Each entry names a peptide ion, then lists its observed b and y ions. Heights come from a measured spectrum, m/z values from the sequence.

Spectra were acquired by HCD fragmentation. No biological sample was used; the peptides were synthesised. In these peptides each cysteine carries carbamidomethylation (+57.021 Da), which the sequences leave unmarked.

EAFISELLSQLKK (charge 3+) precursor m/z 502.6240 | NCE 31
[147.113, 10] (y1)
[201.087, 5] (b2)
[275.208, 5] (y2)
[302.195, 1] (y5 2+)
[348.155, 1] (b3)
[358.737, 2] (y6 2+)
[388.292, 3] (y3)
[479.800, 8] (y8 2+)
[516.350, 3] (y4)
[523.316, 100] (y9 2+)
[579.858, 41] (y10 2+)
[603.382, 26] (y5)
[653.392, 16] (y11 2+)
[688.911, 3] (y12 2+)
[716.466, 22] (y6)
[829.551, 15] (y7)
[958.593, 4] (y8)
[1045.625, 12] (y9)

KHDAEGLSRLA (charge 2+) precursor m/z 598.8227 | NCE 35
[203.139, 3] (y2)
[266.161, 18] (b2)
[359.240, 2] (y3)
[381.188, 6] (b3)
[419.706, 1] (b8 2+)
[446.272, 6] (y4)
[452.225, 3] (b4)
[466.246, 1] (y9 2+)
[497.757, 4] (b9 2+)
[534.775, 100] (y10 2+)
[554.299, 2] (b10 2+)
[559.356, 3] (y5)
[616.378, 26] (y6)
[638.289, 1] (b6)
[745.420, 15] (y7)
[751.373, 1] (b7)
[816.457, 44] (y8)
[838.405, 1] (b8)
[931.484, 71] (y9)
[1068.543, 13] (y10)

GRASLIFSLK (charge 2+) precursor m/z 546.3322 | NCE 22
[147.113, 81] (y1)
[214.130, 9] (b2)
[260.197, 33] (y2)
[347.229, 27] (y3)
[373.221, 13] (b7 2+)
[416.737, 18] (b8 2+)
[485.283, 10] (b5)
[494.297, 25] (y4)
[598.367, 37] (b6)
[745.436, 32] (b7)
[832.468, 45] (b8)
[878.535, 15] (y8)
[945.552, 100] (b9)

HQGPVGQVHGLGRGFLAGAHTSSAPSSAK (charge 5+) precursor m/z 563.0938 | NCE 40
[147.113, 79] (y1)
[218.150, 21] (y2)
[266.125, 70] (b2)
[305.182, 22] (y3)
[323.146, 29] (b3)
[392.214, 16] (y4)
[489.267, 100] (y5)
[499.252, 24] (b10 2+)
[509.936, 6] (b15 3+)
[519.267, 30] (b5)
[560.304, 22] (y6)
[571.310, 5] (b17 3+)
[576.289, 13] (b6)
[590.317, 19] (b18 3+)
[613.996, 10] (b19 3+)
[647.336, 20] (y7)
[670.349, 7] (y21 3+)
[693.365, 6] (b21 3+)
[703.371, 5] (y22 3+)
[704.347, 21] (b7)
[716.365, 14] (y15 2+)
[722.375, 8] (b22 3+)
[734.368, 27] (y8)
[803.416, 15] (b8)
[835.416, 21] (y9)
[836.427, 10] (b26 3+)
[849.446, 6] (y27 3+)
[884.971, 10] (b18 2+)
[920.490, 6] (b19 2+)

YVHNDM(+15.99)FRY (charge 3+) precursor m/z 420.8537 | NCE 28
[182.081, 12] (y1)
[200.603, 1] (b3 2+)
[243.129, 2] (y3 2+)
[257.624, 3] (b4 2+)
[263.139, 10] (b2)
[315.138, 26] (b5 2+)
[316.647, 3] (y4 2+)
[338.182, 25] (y2)
[374.160, 3] (y5 2+)
[388.655, 3] (b6 2+)
[400.198, 24] (b3)
[431.182, 1] (y6 2+)
[485.251, 88] (y3)
[499.711, 100] (y7 2+)
[514.241, 6] (b4)
[540.240, 14] (b8 2+)
[549.245, 91] (y8 2+)
[629.268, 23] (b5)
[632.286, 15] (y4)
[747.313, 9] (y5)
[776.303, 3] (b6)
[861.356, 37] (y6)
[998.415, 1] (y7)

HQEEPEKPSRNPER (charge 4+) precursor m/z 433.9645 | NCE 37
[175.119, 35] (y1)
[266.125, 27] (b2)
[395.167, 15] (b3)
[403.883, 11] (y10 3+)
[428.225, 100] (y7 2+)
[492.273, 28] (y8 2+)
[524.210, 33] (b4)
[556.794, 18] (y9 2+)
[605.320, 19] (y10 2+)

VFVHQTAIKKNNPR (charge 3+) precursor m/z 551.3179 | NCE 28
[175.119, 5] (y1)
[247.144, 46] (b2)
[272.172, 4] (y2)
[314.680, 11] (y5 2+)
[346.213, 4] (b3)
[378.727, 7] (y6 2+)
[386.215, 3] (y3)
[435.269, 4] (y7 2+)
[470.788, 3] (y8 2+)
[483.271, 5] (b4)
[500.258, 13] (y4)
[521.312, 7] (y9 2+)
[576.848, 17] (b10 2+)
[585.341, 29] (y10 2+)
[611.330, 4] (b5)
[628.353, 19] (y5)
[653.871, 100] (y11 2+)
[703.405, 90] (y12 2+)
[756.448, 8] (y6)
[776.939, 25] (y13 2+)
[783.415, 6] (b7)
[869.532, 3] (y7)
[896.499, 7] (b8)
[1024.594, 2] (b9)
[1041.616, 4] (y9)

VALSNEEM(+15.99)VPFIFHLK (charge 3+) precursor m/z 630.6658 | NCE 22
[147.113, 2] (y1)
[171.113, 43] (b2)
[260.197, 3] (y2)
[284.197, 12] (b3)
[329.208, 1] (y5 2+)
[371.229, 5] (b4)
[397.256, 3] (y3)
[451.268, 49] (y7 2+)
[485.272, 2] (b5)
[500.803, 3] (y8 2+)
[544.324, 7] (y4)
[614.314, 2] (b6)
[638.842, 6] (y10 2+)
[657.408, 5] (y5)
[703.363, 5] (y11 2+)
[743.357, 5] (b7)
[760.384, 17] (y12 2+)
[803.900, 63] (y13 2+)
[815.900, 1] (b14 2+)
[860.442, 100] (y14 2+)
[890.392, 24] (b8)
[895.961, 34] (y15 2+)
[901.529, 62] (y7)
[989.461, 11] (b9)
[1000.598, 4] (y8)
[1147.633, 2] (y9)
[1233.582, 1] (b11)
[1276.676, 1] (y10)

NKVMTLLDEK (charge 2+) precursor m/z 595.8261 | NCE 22
[147.113, 8] (y1)
[243.145, 67] (b2)
[276.155, 48] (y2)
[342.214, 64] (b3)
[391.182, 11] (y3)
[473.254, 12] (b4)
[504.266, 7] (y4)
[522.773, 1] (b9 2+)
[538.805, 22] (y9 2+)
[574.302, 7] (b5)
[617.350, 8] (y5)
[687.386, 5] (b6)
[718.398, 19] (y6)
[800.470, 6] (b7)
[849.439, 87] (y7)
[915.497, 29] (b8)
[948.507, 100] (y8)
[1044.539, 5] (b9)
[1076.602, 1] (y9)

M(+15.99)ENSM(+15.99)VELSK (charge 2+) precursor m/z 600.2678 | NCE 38
[147.113, 98] (y1)
[234.145, 100] (y2)
[277.085, 41] (b2)
[347.229, 65] (y3)
[476.271, 54] (y4)
[575.340, 35] (y5)
[722.375, 18] (y6)

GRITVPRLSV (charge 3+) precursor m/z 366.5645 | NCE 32
[118.086, 5] (y1)
[205.118, 2] (y2)
[214.130, 17] (b2)
[214.634, 5] (b4 2+)
[286.182, 7] (y5 2+)
[327.214, 6] (b3)
[390.746, 8] (b7 2+)
[428.262, 43] (b4)
[474.303, 7] (y4)
[490.804, 2] (b9 2+)
[527.330, 6] (b5)
[571.356, 100] (y5)

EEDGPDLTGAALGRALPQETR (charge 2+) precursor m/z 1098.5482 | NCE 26
[175.119, 2] (y1)
[276.167, 6] (y2)
[630.321, 3] (y5)
[641.865, 1] (y12 2+)
[670.376, 1] (y13 2+)
[720.900, 1] (y14 2+)
[743.405, 1] (y6)
[756.305, 1] (b7)
[777.442, 34] (y15 2+)
[814.442, 1] (y7)
[834.955, 1] (y16 2+)
[883.481, 1] (y17 2+)
[911.992, 100] (y18 2+)
[960.969, 1] (b19 2+)
[969.506, 9] (y19 2+)
[1034.027, 7] (y20 2+)
[1282.723, 1] (y12)
[1382.655, 1] (b14)
[1566.776, 2] (b16)
[1920.930, 3] (b19)

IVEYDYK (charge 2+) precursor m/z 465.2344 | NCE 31
[147.113, 14] (y1)
[213.160, 30] (b2)
[310.176, 72] (y2)
[342.202, 3] (b3)
[425.203, 18] (y3)
[588.266, 29] (y4)
[717.309, 100] (y5)
[816.377, 65] (y6)

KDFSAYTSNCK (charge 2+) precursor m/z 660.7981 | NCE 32
[147.113, 22] (y1)
[244.129, 52] (b2)
[307.143, 70] (y2)
[391.198, 33] (b3)
[407.193, 4] (b7 2+)
[421.186, 39] (y3)
[422.187, 6] (y7 2+)
[478.230, 12] (b4)
[507.730, 3] (b9 2+)
[508.218, 63] (y4)
[549.267, 23] (b5)
[587.745, 3] (b10 2+)
[609.266, 79] (y5)
[712.330, 23] (b6)
[772.329, 83] (y6)
[813.378, 14] (b7)
[843.367, 57] (y7)
[900.410, 10] (b8)
[930.399, 84] (y8)
[1014.453, 16] (b9)
[1077.467, 95] (y9)
[1174.483, 15] (b10)
[1192.494, 100] (y10)